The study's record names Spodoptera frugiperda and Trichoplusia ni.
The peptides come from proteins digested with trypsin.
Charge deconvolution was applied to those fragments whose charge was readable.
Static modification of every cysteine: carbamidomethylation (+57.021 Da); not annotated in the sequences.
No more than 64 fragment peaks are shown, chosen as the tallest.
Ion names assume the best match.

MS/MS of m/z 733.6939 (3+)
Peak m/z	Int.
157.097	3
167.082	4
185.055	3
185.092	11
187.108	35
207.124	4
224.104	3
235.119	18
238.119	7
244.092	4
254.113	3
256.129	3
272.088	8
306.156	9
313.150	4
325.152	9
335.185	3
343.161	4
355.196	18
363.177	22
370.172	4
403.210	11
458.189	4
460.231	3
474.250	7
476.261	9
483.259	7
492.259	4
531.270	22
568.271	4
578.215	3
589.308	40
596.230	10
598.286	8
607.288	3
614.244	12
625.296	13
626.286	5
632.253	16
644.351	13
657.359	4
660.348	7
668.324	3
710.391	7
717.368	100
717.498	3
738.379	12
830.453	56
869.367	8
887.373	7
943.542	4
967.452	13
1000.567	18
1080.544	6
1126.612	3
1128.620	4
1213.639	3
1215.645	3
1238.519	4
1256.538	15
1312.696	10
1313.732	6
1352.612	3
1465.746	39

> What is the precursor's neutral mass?
Evaluating 3 × (m/z − 1.00728) gives 2198.060 Da.

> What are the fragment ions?
187.11 (y2 +PA), 355.20 (y4 +PA), 492.26 (y5 +H), 589.31 (y6 +P), 660.35 (y7 +A), 717.37 (y8 +G), 830.45 (y9 +L), 943.54 (y10 +L), 1000.57 (y11 +G), 1128.62 (y13 +GA), 1215.65 (y14 +S), 1312.70 (y15 +P), 632.25 (b7), 887.37 (b10 +PSA), 1256.54 (b15), 185.06 (b2-H2O), 272.09 (b3-H2O), 614.24 (b7-H2O), 869.37 (b10-H2O), 1238.52 (b15-H2O), 157.10 (int(SP-CO)), 167.08 (int(SP-H2O)), 185.09 (int(SP)), 207.12 (int(PH-CO)), 235.12 (int(PH)), 238.12 (int(SAP-H2O)), 256.13 (int(SAP)), 306.16 (int(APH)), 313.15 (int(APSG)), 343.16 (int(PSSA)), 363.18 (int(GAPH)), 370.17 (int(PSGAG)), 403.21 (int(APHP)), 483.26 (int(PSGAGL))

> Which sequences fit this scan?
DSSPSSAPSAPSGAGLLGAPHPAPA
Probability correct: 99%

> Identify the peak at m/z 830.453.
The peak at m/z 830.453 belongs to y9, i.e. the last 9 residues (LGAPHPAPA), charge 1+.

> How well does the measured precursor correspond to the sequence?
A theoretical m/z of 733.6941 puts the error at -0.2 ppm.

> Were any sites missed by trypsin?
Count: 0.